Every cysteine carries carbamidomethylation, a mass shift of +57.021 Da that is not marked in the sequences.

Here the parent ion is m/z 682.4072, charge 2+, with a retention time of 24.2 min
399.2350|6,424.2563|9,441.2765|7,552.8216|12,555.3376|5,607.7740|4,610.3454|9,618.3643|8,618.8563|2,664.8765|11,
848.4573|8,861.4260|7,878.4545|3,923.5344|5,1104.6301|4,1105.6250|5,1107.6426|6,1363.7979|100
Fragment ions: y8 (923.5344) | y10 (1107.6426) | y11^2 (618.3643) | b4 (441.2765) | b10 (1104.6301) | b10^2 (552.8216) | b4-NH3 (424.2563) | b10 M+1 (1105.6250)
Leading candidate: KQAIAHNIEVIK
Estimated confidence: good, 90%
Calculated mass: 1362.7983 Da; Error: +1.1 ppm; Cleavages seen: 4 of 11; Precursor neutral mass: 1362.800 Da

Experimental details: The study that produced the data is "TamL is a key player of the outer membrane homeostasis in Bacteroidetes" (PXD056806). Sample from Flavobacterium johnsoniae. Conditions of this sample: medium: CYE medium. The proteins underwent trypsin digestion. The measurements were made on timsTOF Pro.